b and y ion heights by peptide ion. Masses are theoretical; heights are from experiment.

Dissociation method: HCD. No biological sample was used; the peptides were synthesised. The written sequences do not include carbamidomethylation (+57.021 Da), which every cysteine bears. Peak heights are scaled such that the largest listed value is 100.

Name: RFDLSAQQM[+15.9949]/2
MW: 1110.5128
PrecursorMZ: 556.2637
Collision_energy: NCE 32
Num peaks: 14
166.053 81 y(1)
294.112 20 y(2)
304.177 3 b(2)
345.682 1 b(6)(2+)
409.711 1 b(7)(2+)
419.204 32 b(3)
422.170 2 y(3)
473.741 2 b(8)(2+)
532.288 23 b(4)
580.240 1 y(5)
619.320 43 b(5)
690.357 69 b(6)
818.416 100 b(7)
946.474 42 b(8)

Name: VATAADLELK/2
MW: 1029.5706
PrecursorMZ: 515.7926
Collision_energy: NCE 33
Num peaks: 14
147.113 27 y(1)
171.113 87 b(2)
260.197 50 y(2)
272.160 20 b(3)
343.198 6 b(4)
380.216 2 y(7)(2+)
389.239 22 y(3)
430.740 3 y(8)(2+)
502.324 41 y(4)
617.350 37 y(5)
688.388 100 y(6)
759.425 64 y(7)
860.472 89 y(8)
931.509 38 y(9)

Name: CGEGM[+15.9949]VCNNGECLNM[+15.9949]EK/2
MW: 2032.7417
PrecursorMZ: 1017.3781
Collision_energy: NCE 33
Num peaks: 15
147.113 19 y(1)
218.059 30 b(2)
276.155 17 y(2)
347.102 81 b(3)
404.123 21 b(4)
423.191 33 y(3)
537.234 100 y(4)
551.159 76 b(5)
650.227 25 b(6)
650.318 22 y(5)
810.348 87 y(6)
996.412 88 y(8)
1110.455 32 y(9)
1224.498 57 y(10)
1384.529 90 y(11)

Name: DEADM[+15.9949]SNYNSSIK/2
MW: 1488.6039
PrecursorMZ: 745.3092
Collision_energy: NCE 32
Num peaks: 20
147.113 21 y(1)
245.077 100 b(2)
260.197 9 y(2)
316.114 15 b(3)
347.229 14 y(3)
431.141 15 b(4)
434.261 23 y(4)
530.242 6 y(9)(2+)
548.304 24 y(5)
578.176 4 b(5)
587.756 3 y(10)(2+)
623.274 4 y(11)(2+)
665.208 1 b(6)
711.367 27 y(6)
825.410 24 y(7)
912.442 63 y(8)
942.315 2 b(8)
1059.478 19 y(9)
1174.505 24 y(10)
1245.542 13 y(11)

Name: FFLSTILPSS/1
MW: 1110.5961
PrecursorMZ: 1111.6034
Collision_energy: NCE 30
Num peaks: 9
193.082 3 y(2)
290.135 55 y(3)
295.144 64 b(2)
403.219 33 y(4)
408.228 100 b(3)
495.260 12 b(4)
596.308 19 b(5)
709.392 17 b(6)
822.476 4 b(7)

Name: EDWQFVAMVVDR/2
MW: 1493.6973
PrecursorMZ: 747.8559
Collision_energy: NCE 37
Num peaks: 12
175.119 63 y(1)
245.077 10 b(2)
290.146 8 y(2)
389.214 13 y(3)
431.156 9 b(3)
488.283 14 y(4)
619.323 25 y(5)
690.360 85 y(6)
789.429 80 y(7)
936.497 100 y(8)
1064.556 27 y(9)
1250.635 4 y(10)

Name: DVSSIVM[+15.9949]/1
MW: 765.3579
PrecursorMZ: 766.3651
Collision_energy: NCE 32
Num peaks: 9
166.053 64 y(1)
215.103 76 b(2)
265.122 100 y(2)
302.135 16 b(3)
378.206 7 y(3)
389.167 19 b(4)
465.238 5 y(4)
502.251 18 b(5)
601.319 5 b(6)

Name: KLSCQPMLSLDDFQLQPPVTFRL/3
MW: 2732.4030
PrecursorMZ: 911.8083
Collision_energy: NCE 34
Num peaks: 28
242.186 2 b(2)
245.128 2 b(4)(2+)
288.203 3 y(2)
329.218 1 b(3)
357.684 1 b(6)(2+)
366.724 9 y(6)(2+)
415.250 36 y(7)(2+)
435.271 4 y(3)
523.262 2 b(9)(2+)
536.319 12 y(4)
617.308 10 b(5)
635.388 2 y(5)
694.831 3 b(12)(2+)
714.360 1 b(6)
732.440 16 y(6)
768.365 2 b(13)(2+)
829.493 100 y(7)
832.395 1 b(14)(2+)
845.401 6 b(7)
888.937 2 b(15)(2+)
957.552 18 y(8)
958.485 13 b(8)
1045.517 5 b(9)
1070.636 10 y(9)
1158.601 2 b(10)
1198.694 2 y(10)
1273.628 2 b(11)
1388.655 3 b(12)

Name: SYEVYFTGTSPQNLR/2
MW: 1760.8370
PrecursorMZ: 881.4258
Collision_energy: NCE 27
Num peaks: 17
175.119 7 y(1)
251.103 42 b(2)
380.145 90 b(3)
402.246 7 y(3)
479.214 36 b(4)
627.357 42 y(5)
642.277 13 b(5)
714.389 36 y(6)
789.345 6 b(6)
815.437 24 y(7)
872.458 95 y(8)
890.393 7 b(7)
973.506 100 y(9)
1120.575 91 y(10)
1283.638 90 y(11)
1382.706 14 y(12)
1511.749 4 y(13)